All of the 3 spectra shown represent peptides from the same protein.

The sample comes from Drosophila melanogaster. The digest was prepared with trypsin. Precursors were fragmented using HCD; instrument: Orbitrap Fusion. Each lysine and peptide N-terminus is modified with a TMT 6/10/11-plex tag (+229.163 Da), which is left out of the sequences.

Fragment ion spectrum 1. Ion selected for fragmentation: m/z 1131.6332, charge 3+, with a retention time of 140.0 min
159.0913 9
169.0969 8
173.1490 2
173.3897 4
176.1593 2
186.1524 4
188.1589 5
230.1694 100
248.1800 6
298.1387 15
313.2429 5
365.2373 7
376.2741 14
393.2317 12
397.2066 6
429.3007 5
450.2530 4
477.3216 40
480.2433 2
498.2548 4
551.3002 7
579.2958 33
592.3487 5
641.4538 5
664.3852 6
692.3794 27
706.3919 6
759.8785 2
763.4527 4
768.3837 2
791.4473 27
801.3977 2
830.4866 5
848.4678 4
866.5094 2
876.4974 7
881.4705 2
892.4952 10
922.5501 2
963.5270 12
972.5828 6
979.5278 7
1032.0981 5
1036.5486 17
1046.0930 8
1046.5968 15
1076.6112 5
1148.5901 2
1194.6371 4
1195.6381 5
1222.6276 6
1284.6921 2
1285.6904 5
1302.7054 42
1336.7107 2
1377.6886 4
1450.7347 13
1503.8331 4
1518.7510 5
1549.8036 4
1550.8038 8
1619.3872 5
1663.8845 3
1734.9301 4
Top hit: YGELVTSGWIDVLAKPEISGLNDTK
Confidence: 0.99
Peak labels:
159.0913 9 W immonium
169.0969 8 ?
173.1490 2 ?
173.3897 4 ?
176.1593 2 ?
186.1524 4 ?
188.1589 5 ?
230.1694 100 cleaved tag
248.1800 6 ?
298.1387 15 ?
313.2429 5 ?
365.2373 7 a1
376.2741 14 y1
393.2317 12 b1
397.2066 6 ?
429.3007 5 internal-AK
450.2530 4 b2
477.3216 40 y2
480.2433 2 ?
498.2548 4 ?
551.3002 7 a3
579.2958 33 b3
592.3487 5 y3
641.4538 5 internal-VLAK
664.3852 6 a4
692.3794 27 b4
706.3919 6 y4
759.8785 2 ?
763.4527 4 a5
768.3837 2 ?
791.4473 27 b5
801.3977 2 ?
830.4866 5 y11++
848.4678 4 ?
866.5094 2 ?
876.4974 7 y6
881.4705 2 ?
892.4952 10 b6
922.5501 2 y13++
963.5270 12 y7
972.5828 6 ?
979.5278 7 b7
1032.0981 5 ?
1036.5486 17 b8
1046.0930 8 b15++
1046.5968 15 b15++ isotope
1076.6112 5 y8
1148.5901 2 ?
1194.6371 4 a9
1195.6381 5 a9 isotope
1222.6276 6 b9
1284.6921 2 y10-H2O
1285.6904 5 y10-NH3
1302.7054 42 y10
1336.7107 2 ?
1377.6886 4 ?
1450.7347 13 b11
1503.8331 4 ?
1518.7510 5 ?
1549.8036 4 b12
1550.8038 8 ?
1619.3872 5 ?
1663.8845 3 ?
1734.9301 4 ?

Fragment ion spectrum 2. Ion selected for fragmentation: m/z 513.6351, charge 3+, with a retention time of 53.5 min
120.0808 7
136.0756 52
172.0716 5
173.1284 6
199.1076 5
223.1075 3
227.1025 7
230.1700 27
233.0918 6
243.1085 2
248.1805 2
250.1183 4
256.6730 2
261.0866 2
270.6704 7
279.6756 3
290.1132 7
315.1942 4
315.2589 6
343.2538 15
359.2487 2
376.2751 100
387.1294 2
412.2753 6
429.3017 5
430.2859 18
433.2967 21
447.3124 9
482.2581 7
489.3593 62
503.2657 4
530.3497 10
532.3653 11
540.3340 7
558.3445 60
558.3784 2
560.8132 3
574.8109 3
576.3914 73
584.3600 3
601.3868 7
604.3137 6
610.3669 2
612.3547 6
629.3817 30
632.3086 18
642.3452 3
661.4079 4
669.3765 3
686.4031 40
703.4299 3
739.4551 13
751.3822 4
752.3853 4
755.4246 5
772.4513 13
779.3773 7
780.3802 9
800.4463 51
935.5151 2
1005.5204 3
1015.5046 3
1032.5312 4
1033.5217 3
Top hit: LSQAGNYSIK
Confidence: 0.99
Peak labels:
120.0808 7 ?
136.0756 52 Y immonium
172.0716 5 internal-GN
173.1284 6 ?
199.1076 5 ?
223.1075 3 ?
227.1025 7 ?
230.1700 27 cleaved tag
233.0918 6 ?
243.1085 2 internal-AGN
248.1805 2 ?
250.1183 4 ?
256.6730 2 ?
261.0866 2 ?
270.6704 7 ?
279.6756 3 ?
290.1132 7 ?
315.1942 4 ?
315.2589 6 a1
343.2538 15 b1
359.2487 2 y1-NH3
376.2751 100 y1
387.1294 2 ?
412.2753 6 b2-H2O
429.3017 5 ?
430.2859 18 b2
433.2967 21 ?
447.3124 9 ?
482.2581 7 ?
489.3593 62 y2
503.2657 4 ?
530.3497 10 a3
532.3653 11 ?
540.3340 7 b3-H2O
558.3445 60 b3
558.3784 2 y3-H2O
560.8132 3 ?
574.8109 3 ?
576.3914 73 y3
584.3600 3 ?
601.3868 7 a4
604.3137 6 ?
610.3669 2 ?
612.3547 6 b4-NH3
629.3817 30 b4
632.3086 18 ?
642.3452 3 ?
661.4079 4 ?
669.3765 3 b5-NH3
686.4031 40 b5
703.4299 3 ?
739.4551 13 y4
751.3822 4 ?
752.3853 4 ?
755.4246 5 ?
772.4513 13 a6
779.3773 7 ?
780.3802 9 ?
800.4463 51 b6
935.5151 2 ?
1005.5204 3 ?
1015.5046 3 ?
1032.5312 4 b8-H2O
1033.5217 3 b8-NH3

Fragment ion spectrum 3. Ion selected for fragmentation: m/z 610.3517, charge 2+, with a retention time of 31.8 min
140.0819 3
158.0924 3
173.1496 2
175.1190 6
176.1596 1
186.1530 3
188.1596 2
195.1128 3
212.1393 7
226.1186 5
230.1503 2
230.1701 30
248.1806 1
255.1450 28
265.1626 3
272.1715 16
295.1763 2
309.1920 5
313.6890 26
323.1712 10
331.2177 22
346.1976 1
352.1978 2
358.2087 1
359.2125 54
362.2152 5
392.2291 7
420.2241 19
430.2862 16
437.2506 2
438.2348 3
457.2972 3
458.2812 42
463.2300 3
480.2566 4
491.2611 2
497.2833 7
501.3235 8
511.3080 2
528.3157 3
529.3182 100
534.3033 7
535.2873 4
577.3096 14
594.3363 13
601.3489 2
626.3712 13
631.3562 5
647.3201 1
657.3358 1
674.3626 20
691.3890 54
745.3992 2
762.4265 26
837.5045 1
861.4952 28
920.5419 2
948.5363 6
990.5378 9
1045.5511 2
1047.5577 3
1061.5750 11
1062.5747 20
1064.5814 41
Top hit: EVAPPPQPR
Confidence: 0.99
Peak labels:
140.0819 3 ?
158.0924 3 y1-NH3
173.1496 2 ?
175.1190 6 y1
176.1596 1 ?
186.1530 3 ?
188.1596 2 ?
195.1128 3 internal-PP
212.1393 7 ?
226.1186 5 internal-PQ
230.1503 2 ?
230.1701 30 cleaved tag
248.1806 1 ?
255.1450 28 y2-NH3
265.1626 3 ?
272.1715 16 y2
295.1763 2 ?
309.1920 5 ?
313.6890 26 ?
323.1712 10 internal-PPQ
331.2177 22 a1
346.1976 1 y6++
352.1978 2 ?
358.2087 1 ?
359.2125 54 b1
362.2152 5 ?
392.2291 7 ?
420.2241 19 internal-PPPQ
430.2862 16 a2
437.2506 2 ?
438.2348 3 ?
457.2972 3 ?
458.2812 42 b2
463.2300 3 ?
480.2566 4 y4-NH3
491.2611 2 ?
497.2833 7 y4
501.3235 8 a3
511.3080 2 b3-H2O
528.3157 3 ?
529.3182 100 b3
534.3033 7 ?
535.2873 4 ?
577.3096 14 y5-NH3
594.3363 13 y5
601.3489 2 p-H2O++
626.3712 13 b4
631.3562 5 ?
647.3201 1 ?
657.3358 1 ?
674.3626 20 y6-NH3
691.3890 54 y6
745.3992 2 y7-NH3
762.4265 26 y7
837.5045 1 ?
861.4952 28 y8
920.5419 2 a7
948.5363 6 b7
990.5378 9 ?
1045.5511 2 ?
1047.5577 3 ?
1061.5750 11 ?
1062.5747 20 ?
1064.5814 41 ?

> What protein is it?
Protein Obscurin (Obsc, A8DYP0).